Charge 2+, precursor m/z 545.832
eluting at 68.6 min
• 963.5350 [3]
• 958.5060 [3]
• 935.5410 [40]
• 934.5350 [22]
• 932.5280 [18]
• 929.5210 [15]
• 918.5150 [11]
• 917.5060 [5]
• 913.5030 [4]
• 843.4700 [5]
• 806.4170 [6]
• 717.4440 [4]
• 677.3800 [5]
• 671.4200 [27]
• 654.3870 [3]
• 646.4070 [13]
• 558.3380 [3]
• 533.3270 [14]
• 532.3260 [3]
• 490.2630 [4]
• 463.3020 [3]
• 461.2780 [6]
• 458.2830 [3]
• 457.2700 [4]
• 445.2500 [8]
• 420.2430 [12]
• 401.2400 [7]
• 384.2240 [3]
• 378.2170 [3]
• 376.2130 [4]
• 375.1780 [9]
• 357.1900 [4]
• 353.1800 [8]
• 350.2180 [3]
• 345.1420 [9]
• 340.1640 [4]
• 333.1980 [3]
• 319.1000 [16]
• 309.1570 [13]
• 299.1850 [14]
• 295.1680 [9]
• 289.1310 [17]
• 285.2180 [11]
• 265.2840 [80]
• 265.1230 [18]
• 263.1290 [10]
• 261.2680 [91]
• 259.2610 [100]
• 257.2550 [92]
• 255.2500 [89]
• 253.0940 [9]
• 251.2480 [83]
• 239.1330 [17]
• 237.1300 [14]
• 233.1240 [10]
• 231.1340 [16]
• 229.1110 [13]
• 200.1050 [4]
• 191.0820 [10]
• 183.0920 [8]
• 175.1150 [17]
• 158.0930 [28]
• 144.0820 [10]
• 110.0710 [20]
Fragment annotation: y_4 at 445.2500, y_5 +I at 558.3380, y_6 +L at 671.4200, b_1 +[+304.2071]-D at 420.2430, b_2 +L at 533.3270, b_3 +I at 646.4070, b_4 +A at 717.4440, y_1-NH3 at 158.0930, y_3-NH3 at 357.1900, y_6-NH3 at 654.3870
Likeliest peptide: [+304.2071]-DLIAQAR
Assignment confidence: fair
Close rivals: [+304.2071]-DLLAQAR, speculative
Leucine and isoleucine cannot be told apart here.
Measured neutral mass: 1089.649 Da

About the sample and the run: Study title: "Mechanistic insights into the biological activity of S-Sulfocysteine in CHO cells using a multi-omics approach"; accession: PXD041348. Taxon: Cricetulus griseus. The peptides result from digestion with trypsin. Spectrometer: timsTOF Pro.